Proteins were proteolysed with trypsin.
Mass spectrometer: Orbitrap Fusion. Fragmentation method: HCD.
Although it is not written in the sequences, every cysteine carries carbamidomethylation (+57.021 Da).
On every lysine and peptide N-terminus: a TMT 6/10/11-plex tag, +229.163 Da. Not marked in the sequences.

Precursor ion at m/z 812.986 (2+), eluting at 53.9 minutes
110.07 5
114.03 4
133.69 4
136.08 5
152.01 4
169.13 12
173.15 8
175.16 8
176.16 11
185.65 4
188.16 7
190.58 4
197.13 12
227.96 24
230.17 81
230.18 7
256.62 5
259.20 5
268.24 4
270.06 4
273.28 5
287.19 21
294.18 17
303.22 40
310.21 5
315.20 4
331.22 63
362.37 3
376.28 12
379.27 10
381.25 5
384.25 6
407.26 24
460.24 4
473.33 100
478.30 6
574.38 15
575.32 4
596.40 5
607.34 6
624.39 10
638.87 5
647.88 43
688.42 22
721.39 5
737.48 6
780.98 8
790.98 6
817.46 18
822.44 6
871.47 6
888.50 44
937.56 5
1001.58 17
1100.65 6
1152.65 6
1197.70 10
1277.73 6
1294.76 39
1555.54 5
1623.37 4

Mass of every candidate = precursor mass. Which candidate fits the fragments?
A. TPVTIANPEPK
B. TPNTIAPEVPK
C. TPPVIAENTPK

C, peptide TPPVIAENTPK. Matched b and y ions by option: 7 for A, 7 for B and 16 for C.

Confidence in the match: high, 99%
Ions assigned: internal PV-28 169.13 | internal PV 197.13 | intact tag 230.17 | internal PPV 294.18 | a1 303.22 | internal PVI 310.21 | b1 331.22 | y1 376.28 | internal PVIA 381.25 | internal PPVI 407.26 | y2 473.33 | internal PPVIA 478.30 | y3 574.38 | a4 596.40 | internal PPVIAE 607.34 | b4 624.39 | y10-18^2+ 638.87 | y10^2+ 647.88 | y4 688.42 | b5 737.48 | y5 817.46 | y6-17 871.47 | y6 888.50 | b7 937.56 | y7 1001.58 | y8 1100.65 | b9 1152.65 | y9 1197.70 | y10-17 1277.73 | y10 1294.76